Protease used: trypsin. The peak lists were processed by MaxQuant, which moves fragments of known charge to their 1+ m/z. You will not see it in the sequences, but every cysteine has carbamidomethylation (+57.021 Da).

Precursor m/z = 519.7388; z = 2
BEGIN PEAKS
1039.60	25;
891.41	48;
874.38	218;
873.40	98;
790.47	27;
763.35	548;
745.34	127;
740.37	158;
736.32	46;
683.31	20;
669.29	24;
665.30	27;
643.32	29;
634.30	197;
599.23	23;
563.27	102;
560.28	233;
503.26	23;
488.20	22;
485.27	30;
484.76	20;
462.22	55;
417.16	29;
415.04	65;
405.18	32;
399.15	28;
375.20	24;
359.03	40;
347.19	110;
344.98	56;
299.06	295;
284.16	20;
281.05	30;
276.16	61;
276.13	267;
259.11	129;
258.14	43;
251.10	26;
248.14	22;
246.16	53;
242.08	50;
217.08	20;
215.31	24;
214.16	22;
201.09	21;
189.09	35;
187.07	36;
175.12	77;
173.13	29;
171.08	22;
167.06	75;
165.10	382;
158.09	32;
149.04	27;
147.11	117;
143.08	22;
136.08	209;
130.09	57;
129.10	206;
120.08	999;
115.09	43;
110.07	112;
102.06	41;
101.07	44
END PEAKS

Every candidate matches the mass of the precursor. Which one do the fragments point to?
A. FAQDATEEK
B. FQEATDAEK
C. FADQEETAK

Option B.

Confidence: very strong
Peak assignments: [(120.08, "F immonium"), (763.35, "y7"), (276.13, "b2"), (874.38, "y8-NH3"), (129.10, "y1-H2O"), (634.30, "y6"), (259.11, "b2-NH3"), (745.34, "y7-H2O"), (147.11, "y1"), (347.19, "y3"), (563.27, "y5"), (873.40, "y8-H2O"), (276.16, "y2"), (130.09, "y1-NH3"), (462.22, "y4"), (891.41, "y8"), (101.07, "Q immonium"), (258.14, "y2-H2O"), (102.06, "E immonium"), (187.07, "internal DA"), (189.09, "internal TD-CO"), (405.18, "b3"), (417.16, "internal EATD"), (248.14, "a2"), (201.09, "internal EA"), (217.08, "internal TD")]